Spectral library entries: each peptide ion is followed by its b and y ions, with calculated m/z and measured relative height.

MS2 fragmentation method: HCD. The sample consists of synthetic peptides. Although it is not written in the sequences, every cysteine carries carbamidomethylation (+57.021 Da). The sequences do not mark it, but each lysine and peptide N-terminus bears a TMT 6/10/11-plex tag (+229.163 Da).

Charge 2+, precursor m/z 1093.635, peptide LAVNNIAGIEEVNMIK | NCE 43
x=343.2543 y=79 = b(1)
x=376.2757 y=100 = y(1)
x=414.2914 y=95 = b(2)
x=489.3598 y=18 = y(2)
x=513.3598 y=35 = b(3)
x=620.4003 y=10 = y(3)
x=627.4027 y=29 = b(4)
x=734.4432 y=11 = y(4)
x=741.4457 y=44 = b(5)
x=833.5116 y=5 = y(5)
x=854.5297 y=12 = b(6)
x=925.5668 y=8 = b(7)
x=962.5542 y=3 = y(6)
x=982.5883 y=11 = b(8)
x=1091.5968 y=3 = y(7)
x=1095.6724 y=1 = b(9)
x=1224.7150 y=2 = b(10)
x=1261.7024 y=2 = y(9)
x=1332.7395 y=1 = y(10)

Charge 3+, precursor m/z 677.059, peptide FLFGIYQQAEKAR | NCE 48
x=175.1190 y=42 = y(1)
x=246.1561 y=9 = y(2)
x=302.2106 y=7 = y(3)(2+)
x=377.2386 y=100 = b(1)
x=490.3227 y=66 = b(2)
x=603.4139 y=8 = y(3)
x=637.3911 y=33 = b(3)
x=694.4125 y=81 = b(4)
x=696.8935 y=1 = y(10)(2+)
x=732.4565 y=4 = y(4)
x=770.4277 y=2 = y(11)(2+)
x=803.4937 y=8 = y(5)
x=807.4966 y=19 = b(5)
x=931.5522 y=5 = y(6)
x=970.5599 y=3 = b(6)
x=1059.6108 y=4 = y(7)
x=1098.6185 y=2 = b(7)
x=1222.6742 y=5 = y(8)
x=1392.7797 y=2 = y(10)

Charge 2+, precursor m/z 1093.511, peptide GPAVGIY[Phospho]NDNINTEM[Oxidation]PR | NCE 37
x=175.1190 y=14 = y(1)
x=272.1717 y=39 = y(2)
x=287.1917 y=68 = b(1)
x=384.2444 y=9 = b(2)
x=419.2071 y=10 = y(3)
x=455.2816 y=100 = b(3)
x=548.2497 y=3 = y(4)
x=554.3500 y=91 = b(4)
x=611.3714 y=48 = b(5)
x=724.4555 y=36 = b(6)
x=763.3403 y=4 = y(6)
x=967.4852 y=9 = b(7)
x=990.4673 y=14 = y(8)
x=1081.5281 y=4 = b(8)
x=1196.5551 y=17 = b(9)
x=1219.5372 y=3 = y(10)
x=1310.5979 y=11 = b(10)
x=1423.6820 y=8 = b(11)
x=1537.7250 y=3 = b(12)
x=1632.6724 y=5 = y(13)
x=1767.8152 y=4 = b(14)

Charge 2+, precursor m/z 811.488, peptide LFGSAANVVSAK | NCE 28
x=343.2543 y=100 = b(1)
x=376.2757 y=54 = y(1)
x=447.3128 y=34 = y(2)
x=490.3227 y=50 = b(2)
x=534.3448 y=89 = y(3)
x=547.3442 y=22 = b(3)
x=633.4133 y=61 = y(4)
x=634.3762 y=28 = b(4)
x=640.3640 y=5 = y(11)(2+)
x=705.4133 y=31 = b(5)
x=732.4817 y=23 = y(5)
x=776.4504 y=39 = b(6)
x=846.5247 y=36 = y(6)
x=890.4933 y=30 = b(7)
x=917.5618 y=32 = y(7)
x=988.5989 y=20 = y(8)
x=989.5618 y=43 = b(8)
x=1075.6309 y=14 = y(9)
x=1088.6301 y=43 = b(9)
x=1132.6523 y=44 = y(10)
x=1175.6622 y=14 = b(10)
x=1246.6993 y=9 = b(11)
x=1279.7208 y=50 = y(11)

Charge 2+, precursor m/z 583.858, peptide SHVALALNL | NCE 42
x=132.1019 y=2 = y(1)
x=246.1448 y=6 = y(2)
x=312.6870 y=100 = b(4)(2+)
x=317.2022 y=6 = b(1)
x=369.2290 y=28 = b(5)(2+)
x=404.7476 y=8 = b(6)(2+)
x=454.2611 y=62 = b(2)
x=553.3296 y=23 = b(3)
x=624.3667 y=41 = b(4)
x=737.4507 y=13 = b(5)
x=808.4879 y=9 = b(6)

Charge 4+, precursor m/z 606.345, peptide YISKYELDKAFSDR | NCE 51
x=175.1190 y=100 = y(1)
x=290.1459 y=5 = y(2)
x=377.1779 y=8 = y(3)
x=393.2336 y=45 = b(1)
x=475.8074 y=11 = b(4)(2+)
x=476.7743 y=8 = y(6)(2+)
x=506.3176 y=15 = b(2)
x=524.2463 y=5 = y(4)
x=534.2878 y=1 = y(7)(2+)
x=557.3391 y=3 = b(5)(2+)
x=593.3496 y=8 = b(3)
x=595.2834 y=7 = y(5)
x=621.8604 y=5 = b(6)(2+)
x=678.4024 y=1 = b(7)(2+)
x=735.9159 y=5 = b(8)(2+)
x=952.5413 y=4 = y(6)

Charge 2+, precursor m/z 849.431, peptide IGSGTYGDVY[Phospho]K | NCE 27
x=343.2543 y=76 = b(1)
x=376.2757 y=28 = y(1)
x=400.2757 y=19 = b(2)
x=487.3078 y=22 = b(3)
x=544.3292 y=14 = b(4)
x=619.3054 y=15 = y(2)
x=645.3769 y=25 = b(5)
x=678.3077 y=8 = y(10)(2+)
x=718.3738 y=100 = y(3)
x=808.4402 y=28 = b(6)
x=833.4008 y=17 = y(4)
x=865.4617 y=10 = b(7)
x=890.4222 y=28 = y(5)
x=980.4886 y=75 = b(8)
x=1053.4856 y=18 = y(6)
x=1079.5570 y=7 = b(9)
x=1154.5332 y=10 = y(7)
x=1211.5547 y=13 = y(8)
x=1298.5867 y=10 = y(9)
x=1322.5867 y=6 = b(10)
x=1355.6082 y=30 = y(10)

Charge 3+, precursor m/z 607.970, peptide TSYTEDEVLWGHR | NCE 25
x=175.1190 y=13 = y(1)
x=278.1429 y=10 = y(4)(2+)
x=312.1779 y=8 = y(2)
x=334.6850 y=21 = y(5)(2+)
x=369.1993 y=49 = y(3)
x=384.2192 y=10 = y(6)(2+)
x=418.2499 y=3 = b(2)
x=448.7405 y=5 = y(7)(2+)
x=506.2540 y=8 = y(8)(2+)
x=555.2786 y=100 = y(4)
x=581.3132 y=26 = b(3)
x=668.3627 y=82 = y(5)
x=682.3609 y=26 = b(4)
x=767.4311 y=26 = y(6)
x=811.4035 y=28 = b(5)
x=824.3962 y=3 = b(12)(2+)
x=896.4737 y=8 = y(7)
x=926.4305 y=33 = b(6)
x=1011.5007 y=13 = y(8)
x=1055.4730 y=67 = b(7)
x=1140.5432 y=3 = y(9)
x=1154.5415 y=33 = b(8)
x=1267.6255 y=15 = b(9)

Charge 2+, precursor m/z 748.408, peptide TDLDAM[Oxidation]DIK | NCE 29
x=331.2179 y=10 = b(1)
x=376.2757 y=25 = y(1)
x=446.2448 y=42 = b(2)
x=489.3598 y=100 = y(2)
x=559.3289 y=11 = b(3)
x=604.3867 y=10 = y(3)
x=674.3558 y=69 = b(4)
x=745.3929 y=10 = b(5)
x=751.4221 y=7 = y(4)
x=822.4592 y=39 = y(5)
x=892.4283 y=2 = b(6)
x=937.4862 y=9 = y(6)
x=1007.4553 y=57 = b(7)
x=1050.5703 y=22 = y(7)
x=1120.5393 y=10 = b(8)
x=1165.5972 y=8 = y(8)